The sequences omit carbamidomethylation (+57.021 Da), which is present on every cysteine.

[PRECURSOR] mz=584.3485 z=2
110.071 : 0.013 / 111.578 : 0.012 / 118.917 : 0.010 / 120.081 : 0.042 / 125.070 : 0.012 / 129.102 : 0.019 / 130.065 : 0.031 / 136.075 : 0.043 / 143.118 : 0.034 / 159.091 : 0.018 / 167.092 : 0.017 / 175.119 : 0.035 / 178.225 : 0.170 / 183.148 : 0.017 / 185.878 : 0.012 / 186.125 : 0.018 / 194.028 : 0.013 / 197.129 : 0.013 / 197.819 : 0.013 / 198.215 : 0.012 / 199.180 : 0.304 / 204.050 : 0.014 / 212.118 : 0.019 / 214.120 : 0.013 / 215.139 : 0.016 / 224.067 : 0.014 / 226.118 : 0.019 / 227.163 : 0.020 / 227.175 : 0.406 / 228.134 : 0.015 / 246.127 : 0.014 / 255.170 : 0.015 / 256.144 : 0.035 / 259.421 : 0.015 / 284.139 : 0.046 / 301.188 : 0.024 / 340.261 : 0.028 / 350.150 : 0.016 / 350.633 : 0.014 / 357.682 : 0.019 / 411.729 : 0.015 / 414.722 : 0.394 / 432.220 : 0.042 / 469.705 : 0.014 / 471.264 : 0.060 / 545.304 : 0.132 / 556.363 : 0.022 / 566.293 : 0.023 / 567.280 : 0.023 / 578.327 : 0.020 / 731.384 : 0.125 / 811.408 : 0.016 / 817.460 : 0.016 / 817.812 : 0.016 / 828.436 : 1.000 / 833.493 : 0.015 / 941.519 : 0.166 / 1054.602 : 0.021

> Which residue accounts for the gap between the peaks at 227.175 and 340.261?
The spacing of 113.086 matches leucine or isoleucine (L/I), whose residue mass is 113.084.

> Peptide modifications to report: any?
Yes. To be listed: phosphorylation on S7.

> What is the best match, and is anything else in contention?
ILLLIFS[Phospho]IR
Assignment confidence: 85%

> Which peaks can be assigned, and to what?
immonium F = 120.08 | y1 = 175.12 | a2 = 199.18 | b2 = 227.18 | b3 = 340.26 | y6 2+ = 414.72 | y7 2+ = 471.26 | y6-NH3 = 811.41 | y6 = 828.44 | y7 = 941.52 | y8 = 1054.60